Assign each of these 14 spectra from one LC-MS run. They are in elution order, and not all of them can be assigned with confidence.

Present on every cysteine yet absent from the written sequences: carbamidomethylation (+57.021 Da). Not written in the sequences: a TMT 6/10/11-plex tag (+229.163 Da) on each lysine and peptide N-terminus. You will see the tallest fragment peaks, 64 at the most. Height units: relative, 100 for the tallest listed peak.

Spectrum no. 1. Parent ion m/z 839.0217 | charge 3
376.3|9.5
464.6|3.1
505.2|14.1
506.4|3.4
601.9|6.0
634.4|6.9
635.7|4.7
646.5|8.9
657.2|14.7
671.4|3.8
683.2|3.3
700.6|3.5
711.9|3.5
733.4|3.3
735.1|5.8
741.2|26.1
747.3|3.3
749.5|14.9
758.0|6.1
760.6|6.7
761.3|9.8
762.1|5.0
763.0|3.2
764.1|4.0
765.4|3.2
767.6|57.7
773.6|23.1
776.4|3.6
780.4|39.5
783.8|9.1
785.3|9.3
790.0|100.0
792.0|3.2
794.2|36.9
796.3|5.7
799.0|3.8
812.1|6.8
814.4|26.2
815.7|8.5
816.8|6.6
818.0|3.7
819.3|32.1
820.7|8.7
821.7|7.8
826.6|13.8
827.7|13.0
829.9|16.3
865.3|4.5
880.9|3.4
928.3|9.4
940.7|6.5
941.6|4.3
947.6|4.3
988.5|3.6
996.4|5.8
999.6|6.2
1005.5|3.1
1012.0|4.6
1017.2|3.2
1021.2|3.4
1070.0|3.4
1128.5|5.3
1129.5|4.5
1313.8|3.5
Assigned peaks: y1 +K (376.3), y2 +E (505.2), y3 +E (634.4), y11++ (794.2), b4 (671.4), b6 +QE (928.3), b7 +A (999.6), b8 +E (1128.5), b15++ (1005.5), b16++ +E (1070.0), b10-H3PO4++ (657.2), b12-H3PO4++ (783.8), b11++ or y10-H2O++ (749.5), b8 13C (1129.5)
Possible sequences:
- ALEQQEAES(+79.97)DSS(+79.97)DTEEK at M+1 | 0.60
- ALEQQEAESDS(+79.97)S(+79.97)DTEEK at M+1 | 0.20
- ALEQQEAES(+79.97)DS(+79.97)SDTEEK at M+1 | 0.05
- ALEQQEAES(+79.97)DSSDT(+79.97)EEK at M+1 | 0.05
The site of the modification is ambiguous.

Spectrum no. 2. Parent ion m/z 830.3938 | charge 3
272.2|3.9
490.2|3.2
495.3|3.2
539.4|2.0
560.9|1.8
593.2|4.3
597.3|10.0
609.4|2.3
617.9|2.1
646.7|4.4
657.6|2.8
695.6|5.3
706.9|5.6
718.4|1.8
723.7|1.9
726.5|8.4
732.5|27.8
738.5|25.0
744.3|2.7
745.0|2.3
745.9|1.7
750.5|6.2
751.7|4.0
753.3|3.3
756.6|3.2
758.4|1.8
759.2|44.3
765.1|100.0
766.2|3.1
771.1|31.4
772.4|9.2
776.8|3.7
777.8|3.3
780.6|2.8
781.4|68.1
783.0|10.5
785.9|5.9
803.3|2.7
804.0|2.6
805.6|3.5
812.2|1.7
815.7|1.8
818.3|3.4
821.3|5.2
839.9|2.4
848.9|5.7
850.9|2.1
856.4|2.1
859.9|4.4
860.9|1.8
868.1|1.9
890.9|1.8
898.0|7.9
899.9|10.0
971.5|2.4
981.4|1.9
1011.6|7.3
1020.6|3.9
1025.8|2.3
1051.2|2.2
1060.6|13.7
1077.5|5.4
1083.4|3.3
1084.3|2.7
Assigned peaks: y2 +PR (272.2), y5 +PGS(+79.97) (593.2), y10++ (706.9), y13++ +PER (898.0), b8 (1077.5), b17+++ (772.4), y5-H3PO4 (495.3), y9-H3PO4++ (609.4), y13-H3PO4++ (848.9), b5-H3PO4 (597.3), b8-H3PO4++ (490.2), b13-H3PO4++ (899.9), b16-H3PO4++ or b8-NH3 (1060.6)
Possible sequences:
- AGLGS(+79.97)PERPPKTS(+79.97)PGS(+79.97)PR | 0.75
- AGLGS(+79.97)PERPPKT(+79.97)SPGS(+79.97)PR | 0.15
The site of the modification is ambiguous.

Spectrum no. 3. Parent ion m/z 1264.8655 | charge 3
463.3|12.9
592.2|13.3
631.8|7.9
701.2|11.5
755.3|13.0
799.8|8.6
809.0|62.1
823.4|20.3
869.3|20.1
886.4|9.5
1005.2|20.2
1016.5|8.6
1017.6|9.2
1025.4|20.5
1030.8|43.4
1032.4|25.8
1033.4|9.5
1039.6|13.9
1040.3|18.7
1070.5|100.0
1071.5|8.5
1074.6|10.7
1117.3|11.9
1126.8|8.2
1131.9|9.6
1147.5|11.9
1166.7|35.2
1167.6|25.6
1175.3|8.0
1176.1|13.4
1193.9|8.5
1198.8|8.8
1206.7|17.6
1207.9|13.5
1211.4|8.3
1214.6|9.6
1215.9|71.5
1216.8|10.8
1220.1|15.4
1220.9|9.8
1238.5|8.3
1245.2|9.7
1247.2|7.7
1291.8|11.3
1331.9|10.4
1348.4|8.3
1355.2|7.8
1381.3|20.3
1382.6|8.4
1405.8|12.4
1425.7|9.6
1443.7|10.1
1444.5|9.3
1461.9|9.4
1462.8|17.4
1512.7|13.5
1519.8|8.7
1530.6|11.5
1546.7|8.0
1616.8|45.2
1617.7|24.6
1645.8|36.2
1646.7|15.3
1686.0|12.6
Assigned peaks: y2 +SK (463.3), y3 +E (592.2), y6 +YNY (1032.4), y7 +D (1147.5), y10 +GGS (1348.4), y11 +G (1405.8), y14 +PGG (1616.8), y14++ (809.0), y17++ +YNS(+79.97) (1030.8), y18++ +S (1074.6), y19++ +N(+0.98) (1131.9), y27++ (1546.7), b6 (886.4), b11 (1443.7), b12 +S (1530.6), b13 +N(+0.98) (1645.8), b13++ (823.4), b25++ (1381.3), y20-H3PO4++ (1126.8), b10-H2O++ (631.8), b12-H2O (1512.7), b17-H3PO4++ (1040.3), b19-H3PO4++ (1117.3), y9 or y22-H2O++ (1291.8), y24++ or b11-H2O (1425.7), y12 or b26++ (1462.8), y13 or b27++ (1519.8), y6 13C (1033.4), y14 13C (1617.7), b13 13C (1646.7)
Possible sequences:
- GYNHGQGSYSYSN(+0.98)SYNS(+79.97)PGGGGGSDYNYESK | 0.35
- GYNHGQGSYSYSNSYNS(+79.97)PGGGGGSDYNYESK at M+1 | 0.30
- GYNHGQGSYSYSNS(+79.97)YNSPGGGGGSDYNYESK at M+1 | 0.15

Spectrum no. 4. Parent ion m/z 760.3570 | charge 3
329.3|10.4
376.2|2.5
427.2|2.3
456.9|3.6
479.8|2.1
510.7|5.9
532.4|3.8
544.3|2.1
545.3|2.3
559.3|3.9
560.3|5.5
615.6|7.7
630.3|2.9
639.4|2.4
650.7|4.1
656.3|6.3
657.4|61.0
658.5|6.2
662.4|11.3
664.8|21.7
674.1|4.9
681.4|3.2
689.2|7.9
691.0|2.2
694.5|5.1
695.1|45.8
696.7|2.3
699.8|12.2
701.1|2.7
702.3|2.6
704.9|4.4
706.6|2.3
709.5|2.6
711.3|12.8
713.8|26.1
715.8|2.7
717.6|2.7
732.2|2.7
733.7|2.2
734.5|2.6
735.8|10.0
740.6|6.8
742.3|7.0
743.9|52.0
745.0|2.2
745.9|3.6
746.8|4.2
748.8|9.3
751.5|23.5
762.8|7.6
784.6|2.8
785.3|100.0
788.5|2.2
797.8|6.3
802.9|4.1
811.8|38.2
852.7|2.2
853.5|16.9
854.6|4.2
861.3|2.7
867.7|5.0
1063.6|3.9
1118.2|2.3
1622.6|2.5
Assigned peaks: y1 +K (376.2), y3 +PS (560.3), y4 +P (657.4), y4++ (329.3), y6 +PV (853.5), y8 +PL (1063.6), y8++ (532.4), b11 (1622.6), b11++ (811.8), y4-H2O (639.4), y12-H2O++ (785.3), b9-H3PO4++ (664.8), b11-H3PO4++ (762.8), b9++ or b10-H3PO4++ (713.8), y4 13C (658.5), y6 13C (854.6)
Possible sequences:
- S(+79.97)QS(+79.97)RSNS(+79.97)PLPVPPSK | 0.35
- SQS(+79.97)RS(+79.97)NS(+79.97)PLPVPPSK | 0.30
- S(+79.97)QSRS(+79.97)NS(+79.97)PLPVPPSK | 0.25
The site of the modification is ambiguous.

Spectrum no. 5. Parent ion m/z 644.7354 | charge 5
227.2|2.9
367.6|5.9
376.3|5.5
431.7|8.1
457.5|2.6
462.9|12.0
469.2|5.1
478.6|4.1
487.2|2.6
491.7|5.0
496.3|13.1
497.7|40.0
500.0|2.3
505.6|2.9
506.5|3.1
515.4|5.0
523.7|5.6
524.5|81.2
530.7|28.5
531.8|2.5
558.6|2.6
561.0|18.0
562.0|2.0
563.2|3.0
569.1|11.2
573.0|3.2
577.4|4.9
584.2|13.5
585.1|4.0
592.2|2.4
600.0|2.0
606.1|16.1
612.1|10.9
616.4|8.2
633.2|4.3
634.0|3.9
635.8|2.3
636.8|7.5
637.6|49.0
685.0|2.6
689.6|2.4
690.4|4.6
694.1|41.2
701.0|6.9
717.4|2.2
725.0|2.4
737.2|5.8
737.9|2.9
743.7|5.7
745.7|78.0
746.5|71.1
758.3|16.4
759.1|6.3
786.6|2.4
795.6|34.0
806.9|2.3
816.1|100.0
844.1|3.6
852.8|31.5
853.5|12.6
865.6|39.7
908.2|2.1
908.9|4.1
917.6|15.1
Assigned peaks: y1 +K (376.3), y3++ +EK (431.7), y4++ +E (496.3), y5++ +E (561.0), y10++ (795.6), y10+++ (530.7), y11++ +D (852.8), y11+++ (569.1), y12++ +E (917.6), y12+++ (612.1), b4 (690.4), b5++ +K (524.5), b7++ +PE (637.6), b8++ +I (694.1), b9++ +E (758.3), b10++ +D (816.1), b11++ +V (865.6), y12-H2O+++ (606.1)
Possible sequences:
- ESEDKPEIEDVGS(-18.01)DEEEEKK | 0.50
- ESEDKPEIEDVGSDE(-18.01)EEEKK | 0.20
- ESEDKPEIEDVGSD(-18.01)EEEEKK | 0.05
- ESEDKPEIEDVGSDEE(-18.01)EEKK | 0.05
The site of the modification is ambiguous.

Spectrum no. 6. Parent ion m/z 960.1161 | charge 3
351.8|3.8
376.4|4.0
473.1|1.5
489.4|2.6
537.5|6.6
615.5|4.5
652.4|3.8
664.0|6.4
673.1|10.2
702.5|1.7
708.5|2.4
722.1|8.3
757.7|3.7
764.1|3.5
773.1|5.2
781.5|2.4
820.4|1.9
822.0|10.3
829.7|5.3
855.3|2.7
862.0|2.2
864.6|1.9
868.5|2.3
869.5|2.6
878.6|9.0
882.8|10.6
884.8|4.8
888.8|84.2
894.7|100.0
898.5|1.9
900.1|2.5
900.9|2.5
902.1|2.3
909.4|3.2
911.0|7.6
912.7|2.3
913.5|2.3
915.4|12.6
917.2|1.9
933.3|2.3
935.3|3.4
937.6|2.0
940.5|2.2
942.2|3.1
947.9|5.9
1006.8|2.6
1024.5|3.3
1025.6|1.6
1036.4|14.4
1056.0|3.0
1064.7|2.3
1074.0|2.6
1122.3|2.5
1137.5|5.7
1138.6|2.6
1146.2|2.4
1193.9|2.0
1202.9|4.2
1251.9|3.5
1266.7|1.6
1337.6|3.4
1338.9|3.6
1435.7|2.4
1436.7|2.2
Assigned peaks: y1 +K (376.4), y2 +I (489.4), y3 +Y (652.4), y4 +E (781.5), y5 +S (868.5), y10 (1435.7), b2 +KD (702.5), b2++ (351.8), b8++ (722.1), b10++ +AE (822.0), b11++ +L (878.6), y6-H3PO4 (937.6), y7-H3PO4 (1024.5), y9-H3PO4 (1266.7), y10-H3PO4 (1337.6), y13-NH3++ (894.7), b7-H3PO4++ (615.5), b8-H3PO4++ (673.1), b9-H3PO4++ (708.5), b10-H3PO4++ (773.1), b11-H3PO4++ (829.7), b15-H3PO4++ (1064.7), y7-H3PO4 13C (1025.6), y10 13C (1436.7)
Possible sequences:
- KDNQES(+79.97)SDAELSS(+79.97)SEYIK at M+1 | 0.25
- KDNQES(+79.97)SDAELS(+79.97)SSEYIK at M+1 | 0.25
- KDNQESS(+79.97)DAELSS(+79.97)SEYIK at M+1 | 0.20
- KDNQESS(+79.97)DAELS(+79.97)SSEYIK at M+1 | 0.20
The site of the modification is ambiguous.

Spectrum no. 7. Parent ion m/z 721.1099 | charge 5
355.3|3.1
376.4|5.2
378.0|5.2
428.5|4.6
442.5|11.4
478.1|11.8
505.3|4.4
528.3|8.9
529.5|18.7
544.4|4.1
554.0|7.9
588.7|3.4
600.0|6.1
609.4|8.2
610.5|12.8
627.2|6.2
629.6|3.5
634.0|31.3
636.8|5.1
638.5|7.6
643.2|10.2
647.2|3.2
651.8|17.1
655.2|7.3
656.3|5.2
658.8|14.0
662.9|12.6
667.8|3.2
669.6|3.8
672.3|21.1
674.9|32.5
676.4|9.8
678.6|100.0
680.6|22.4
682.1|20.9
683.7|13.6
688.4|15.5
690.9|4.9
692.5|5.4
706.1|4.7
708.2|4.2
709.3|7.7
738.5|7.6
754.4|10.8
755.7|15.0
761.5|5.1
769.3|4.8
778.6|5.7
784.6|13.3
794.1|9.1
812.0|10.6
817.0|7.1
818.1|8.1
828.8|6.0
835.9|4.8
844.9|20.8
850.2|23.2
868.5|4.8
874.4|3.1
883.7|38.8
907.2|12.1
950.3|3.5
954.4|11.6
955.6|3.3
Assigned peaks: nothing assigned
Possible sequences: no reliable match

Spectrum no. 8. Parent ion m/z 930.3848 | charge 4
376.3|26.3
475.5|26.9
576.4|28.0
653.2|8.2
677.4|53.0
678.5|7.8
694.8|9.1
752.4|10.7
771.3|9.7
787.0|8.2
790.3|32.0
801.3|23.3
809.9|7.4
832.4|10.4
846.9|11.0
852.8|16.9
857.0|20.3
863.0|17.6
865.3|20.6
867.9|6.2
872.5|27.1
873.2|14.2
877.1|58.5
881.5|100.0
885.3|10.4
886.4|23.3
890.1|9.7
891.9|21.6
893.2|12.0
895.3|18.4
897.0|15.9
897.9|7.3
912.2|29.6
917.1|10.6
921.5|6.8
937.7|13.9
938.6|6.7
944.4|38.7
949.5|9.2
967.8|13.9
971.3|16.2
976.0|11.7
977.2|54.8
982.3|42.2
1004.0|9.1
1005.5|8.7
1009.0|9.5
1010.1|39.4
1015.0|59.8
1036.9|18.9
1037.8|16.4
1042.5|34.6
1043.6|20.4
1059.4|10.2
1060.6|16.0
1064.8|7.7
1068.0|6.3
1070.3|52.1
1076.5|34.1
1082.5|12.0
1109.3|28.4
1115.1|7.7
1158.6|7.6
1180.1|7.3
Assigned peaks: y1 +K (376.3), y2 +V (475.5), y3 +T (576.4), y4 +T (677.4), y6 +FL (937.7), y12++ (846.9), y14++ +EE (976.0), b5 (771.3), b6 +D (886.4), b9++ +HS(+79.97)D (653.2), b11++ +T(+79.97)D (801.3), b13++ +S(+79.97)E (949.5), b21+++ (977.2), b22+++ +L (1015.0), b25+++ +TTV (1115.1), y16-H3PO4++ (1068.0), y17-H3PO4++ (1158.6), b10-H3PO4++ (694.8), b11-H3PO4++ (752.4), b22-H3PO4+++ (982.3), y5 or y11++ (790.3), y4 13C (678.5), y6 13C (938.6)
Possible sequences:
- SPQNDDHS(+79.97)DT(+79.97)DS(+79.97)EENRDNQQFLTTVK | 0.75
- S(+79.97)PQNDDHS(+79.97)DTDS(+79.97)EENRDNQQFLTTVK | 0.10
- S(+79.97)PQNDDHSDT(+79.97)DS(+79.97)EENRDNQQFLTTVK | 0.10
The site of the modification is ambiguous.

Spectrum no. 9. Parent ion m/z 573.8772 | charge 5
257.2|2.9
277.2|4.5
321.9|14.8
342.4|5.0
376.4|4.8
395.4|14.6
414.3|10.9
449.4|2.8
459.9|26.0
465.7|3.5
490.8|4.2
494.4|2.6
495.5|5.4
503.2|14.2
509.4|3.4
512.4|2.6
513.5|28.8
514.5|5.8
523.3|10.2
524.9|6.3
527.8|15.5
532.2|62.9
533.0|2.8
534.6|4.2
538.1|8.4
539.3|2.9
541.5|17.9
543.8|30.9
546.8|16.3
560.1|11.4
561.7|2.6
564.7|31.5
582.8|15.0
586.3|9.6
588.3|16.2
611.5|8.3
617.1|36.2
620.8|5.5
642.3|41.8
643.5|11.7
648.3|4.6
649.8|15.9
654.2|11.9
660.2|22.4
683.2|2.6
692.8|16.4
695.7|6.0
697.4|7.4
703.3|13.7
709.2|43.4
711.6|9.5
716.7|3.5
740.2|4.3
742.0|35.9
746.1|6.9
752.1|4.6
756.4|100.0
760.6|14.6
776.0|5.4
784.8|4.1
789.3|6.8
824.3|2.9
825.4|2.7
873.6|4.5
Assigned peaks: y5 (586.3), y13++ (760.6), y15++ +PE (873.6), y15+++ (582.8), y17+++ +SN (649.8), y18+++ +E (692.8), y19+++ +F (742.0), b2 +AL (414.3), b3 +V (513.5), b4 +E (642.3), b6++ +FE (459.9), y13-H3PO4++ (711.6), y14-H3PO4++ (776.0), y19-H3PO4+++ (709.2), b3 13C (514.5), b4 13C (643.5)
Possible sequences:
- ALVEFESNPEETREPGS(+79.97)PPSVQR at M+1 | 0.85
Bond coverage: 8 of 22

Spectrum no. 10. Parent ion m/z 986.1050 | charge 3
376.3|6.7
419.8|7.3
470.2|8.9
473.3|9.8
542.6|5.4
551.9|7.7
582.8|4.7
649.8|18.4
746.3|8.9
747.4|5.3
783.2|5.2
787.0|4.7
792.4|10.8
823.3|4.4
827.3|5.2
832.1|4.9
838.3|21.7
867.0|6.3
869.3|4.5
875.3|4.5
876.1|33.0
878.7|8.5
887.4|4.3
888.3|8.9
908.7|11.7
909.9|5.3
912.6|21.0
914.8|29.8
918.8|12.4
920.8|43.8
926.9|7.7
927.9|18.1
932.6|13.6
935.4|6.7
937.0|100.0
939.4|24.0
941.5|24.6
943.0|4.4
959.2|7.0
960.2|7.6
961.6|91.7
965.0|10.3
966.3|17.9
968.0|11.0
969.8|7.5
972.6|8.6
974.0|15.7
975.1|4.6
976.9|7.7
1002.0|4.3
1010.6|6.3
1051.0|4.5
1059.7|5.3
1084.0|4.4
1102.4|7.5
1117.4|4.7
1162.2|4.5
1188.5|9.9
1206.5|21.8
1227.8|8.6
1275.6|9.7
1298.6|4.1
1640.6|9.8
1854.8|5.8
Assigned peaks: y1 +K (376.3), y2 +P (473.3), y5 +PTS(+79.97) (838.3), y5++ (419.8), y6 +T (939.4), y6++ (470.2), y7 +Y (1102.4), y7++ (551.9), y9 +PV (1298.6), y9++ (649.8), y13++ (876.1), b8 (1206.5), b11++ +SPT (746.3), b14 +S(+79.97)PV (1854.8), b14++ (927.9), y12-H2O++ (823.3), y13-H2O++ (867.0), y14-H3PO4++ (908.7), y15-H3PO4++ (959.2), b8-H2O (1188.5), b9-H2O (1275.6), b12-H2O (1640.6), b13-H2O++ (869.3), b14-H2O++ (918.8), b17-H3PO4++ (1059.7), b13++ or b14-H3PO4++ (878.7)
Possible sequences:
- YSPT(+79.97)SPTYSPTS(+79.97)PVYTPTS(+79.97)PK | 0.40
- YSPT(+79.97)SPTYS(+79.97)PTSPVYTPTS(+79.97)PK | 0.20
- YSPT(+79.97)S(+79.97)PTYSPTSPVYTPTS(+79.97)PK | 0.15
- YS(+79.97)PTSPTYSPT(+79.97)SPVYTPTS(+79.97)PK | 0.10
The site of the modification is ambiguous.

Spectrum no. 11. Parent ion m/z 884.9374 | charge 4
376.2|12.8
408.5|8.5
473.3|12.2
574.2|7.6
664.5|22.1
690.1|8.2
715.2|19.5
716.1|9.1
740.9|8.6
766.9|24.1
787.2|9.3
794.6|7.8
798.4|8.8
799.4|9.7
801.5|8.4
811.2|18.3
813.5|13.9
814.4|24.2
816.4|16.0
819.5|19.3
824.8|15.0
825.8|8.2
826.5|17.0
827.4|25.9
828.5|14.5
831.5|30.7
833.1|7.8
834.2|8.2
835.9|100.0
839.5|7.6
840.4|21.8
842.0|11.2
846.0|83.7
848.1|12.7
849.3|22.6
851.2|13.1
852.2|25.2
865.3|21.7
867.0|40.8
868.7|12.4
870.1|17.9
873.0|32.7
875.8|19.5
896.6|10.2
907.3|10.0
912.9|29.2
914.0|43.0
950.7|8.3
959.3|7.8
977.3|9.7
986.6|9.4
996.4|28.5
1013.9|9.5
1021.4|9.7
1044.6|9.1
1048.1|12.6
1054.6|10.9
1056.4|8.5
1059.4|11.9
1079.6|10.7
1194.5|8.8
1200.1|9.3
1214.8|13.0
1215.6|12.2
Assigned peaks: y1 +K (376.2), y4 +PNQ (715.2), b2 +EN (473.3), b3 +T (574.2), b8 (1079.6), b13++ (814.4), b20++ (1200.1), y5-H3PO4 (798.4), y5 or y13-H2O++ (896.6), y4 13C (716.1)
Possible sequences:
- ENTPPVVISADQM(+15.99)VNEDSQVQIT(+79.97)PNQK at M+1 | 0.65
- ENTPPVVISADQM(+15.99)VNEDS(+79.97)QVQITPNQK at M+1 | 0.20
The site of the modification is ambiguous.

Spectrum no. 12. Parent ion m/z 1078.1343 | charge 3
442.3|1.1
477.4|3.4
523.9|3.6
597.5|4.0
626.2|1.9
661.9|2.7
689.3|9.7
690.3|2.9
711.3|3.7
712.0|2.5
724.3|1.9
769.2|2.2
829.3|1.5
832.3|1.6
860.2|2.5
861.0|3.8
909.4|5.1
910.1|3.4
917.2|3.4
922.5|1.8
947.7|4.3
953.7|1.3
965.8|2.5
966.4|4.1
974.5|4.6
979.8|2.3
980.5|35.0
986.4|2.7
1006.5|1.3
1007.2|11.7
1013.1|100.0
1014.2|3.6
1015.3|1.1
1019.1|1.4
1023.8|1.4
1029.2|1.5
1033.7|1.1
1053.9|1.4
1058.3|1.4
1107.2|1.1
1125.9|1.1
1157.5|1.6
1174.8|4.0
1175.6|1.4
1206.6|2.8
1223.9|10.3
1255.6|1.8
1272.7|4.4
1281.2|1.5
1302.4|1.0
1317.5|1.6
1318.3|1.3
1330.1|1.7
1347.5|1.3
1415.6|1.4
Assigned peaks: y2 +TK (477.4), y4 +PD (689.3), y5++ +K (523.9), y6++ +F (597.5), y7++ +E (661.9), y9++ +DV (769.2), y12++ +GGS(+79.97) (909.4), y13++ +I (966.4), y13-H3PO4++ (917.2), y14-H3PO4++ (974.5), b17-H3PO4++ (1223.9), y4 13C (690.3)
Possible sequences:
- VIS(+79.97)DS(+79.97)ES(+79.97)DIGGS(+79.97)DVEFKPDTK | 0.95
Mass error: -3.5 ppm; Bond coverage: 8 of 20

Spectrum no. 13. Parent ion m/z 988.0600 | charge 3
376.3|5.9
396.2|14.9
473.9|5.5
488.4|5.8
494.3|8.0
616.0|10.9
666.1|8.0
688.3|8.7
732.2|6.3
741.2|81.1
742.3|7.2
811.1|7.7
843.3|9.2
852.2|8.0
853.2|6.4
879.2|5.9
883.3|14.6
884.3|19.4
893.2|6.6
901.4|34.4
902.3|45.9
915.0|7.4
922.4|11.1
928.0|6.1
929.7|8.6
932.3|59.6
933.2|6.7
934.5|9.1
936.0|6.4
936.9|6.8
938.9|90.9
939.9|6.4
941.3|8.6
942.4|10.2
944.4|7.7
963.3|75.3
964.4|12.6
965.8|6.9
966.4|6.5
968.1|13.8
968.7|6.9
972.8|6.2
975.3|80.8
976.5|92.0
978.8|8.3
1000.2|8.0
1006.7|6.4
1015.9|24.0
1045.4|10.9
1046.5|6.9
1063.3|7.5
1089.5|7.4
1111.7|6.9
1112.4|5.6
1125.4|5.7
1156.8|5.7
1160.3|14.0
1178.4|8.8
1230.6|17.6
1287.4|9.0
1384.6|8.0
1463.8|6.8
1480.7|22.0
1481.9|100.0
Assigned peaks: y9 (932.3), y10 +L (1045.4), y11 +D (1160.3), b8 (1230.6), b8++ (616.0), b9 +G (1287.4), b13++ (852.2), b14++ +V (902.3), b16++ +DL (1015.9), b19++ +PEV (1178.4), y7-H2O (688.3), b13-H2O++ or a5 (843.3), y9 13C (933.2), y10 13C (1046.5)
Possible sequences:
- FSEMM(+15.99)NNMGGDEDVDLPEVDGADDD | 0.30
- FSEM(+15.99)MNNMGGDEDVDLPEVDGADDD | 0.25
- FSEMMNNM(+15.99)GGDEDVDLPEVDGADDD | 0.05
The site of the modification is ambiguous.

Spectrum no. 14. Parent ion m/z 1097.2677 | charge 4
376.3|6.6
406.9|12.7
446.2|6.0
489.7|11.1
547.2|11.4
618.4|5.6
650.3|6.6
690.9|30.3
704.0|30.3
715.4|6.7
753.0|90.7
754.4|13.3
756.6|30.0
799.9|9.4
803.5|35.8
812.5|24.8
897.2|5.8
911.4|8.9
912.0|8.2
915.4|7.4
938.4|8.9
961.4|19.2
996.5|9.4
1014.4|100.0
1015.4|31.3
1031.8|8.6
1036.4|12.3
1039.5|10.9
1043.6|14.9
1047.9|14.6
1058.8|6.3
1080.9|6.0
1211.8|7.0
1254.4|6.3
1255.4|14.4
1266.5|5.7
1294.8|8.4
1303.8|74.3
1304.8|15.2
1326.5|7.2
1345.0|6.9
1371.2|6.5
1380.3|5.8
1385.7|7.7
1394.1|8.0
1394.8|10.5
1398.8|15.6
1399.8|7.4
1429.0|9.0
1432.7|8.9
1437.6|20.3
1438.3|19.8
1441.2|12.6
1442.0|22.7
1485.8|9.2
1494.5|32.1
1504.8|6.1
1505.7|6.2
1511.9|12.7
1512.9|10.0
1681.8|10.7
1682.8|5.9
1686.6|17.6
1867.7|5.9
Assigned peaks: y1 +K (376.3), y3 +EL (618.4), y4 +P (715.4), y5 +P (812.5), y5++ (406.9), y7 +GS(+79.97) (1036.4), y12 (1504.8), y12++ (753.0), y13++ +T (803.5), y15++ +SE (911.4), y20++ (1211.8), y21++ +S (1255.4), y22++ +P (1303.8), y23++ +T(+79.97) (1394.1), y24++ +S (1437.6), y25++ +I (1494.5), y29++ (1686.6), b2 +TD (446.2), b3 +T (547.2), b7 (915.4), b8 +V (1014.4), b11++ +PTS (650.3), b12 +V (1398.8), b13 +I (1511.9), b13++ (756.6), b14++ +S (799.9), b23++ (1326.5), y6-H2O (961.4), y7-H3PO4 (938.4), y12-H3PO4++ (704.0), y13-H3PO4++ (754.4), y22-H3PO4++ (1254.4), y22-H2O++ (1294.8), y23-H3PO4++ (1345.0), b8-H2O (996.5), b15-H3PO4 (1681.8), b25++ or b26-H3PO4++ (1441.2), b8 13C (1015.4), b12 13C (1399.8), y12 13C (1505.7), b13 13C (1512.9), b15-H3PO4 13C (1682.8)
Possible sequences:
- TDTPPSSVPTSVIST(+79.97)PSTEEIQSETPGDAQGS(+79.97)PPELK at M+1 | 0.40
- TDTPPSSVPTSVISTPS(+79.97)TEEIQSETPGDAQGS(+79.97)PPELK at M+1 | 0.30
- TDTPPSSVPTSVISTPST(+79.97)EEIQSETPGDAQGS(+79.97)PPELK at M+1 | 0.10
- TDTPPSSVPTSVISTPSTEEIQS(+79.97)ETPGDAQGS(+79.97)PPELK at M+1 | 0.10
The site of the modification is ambiguous.

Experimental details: The sample material stems from Homo sapiens. Sample conditions: strain: HEK293T; material: cells; extract: phosphopeptide enrichment (Fe-NTA); fraction: 4. For digestion, trypsin was used. How were the spectra acquired? On Orbitrap Fusion Lumos, using CID. Low-resolution MS/MS; allow 0.5 m/z on fragment masses.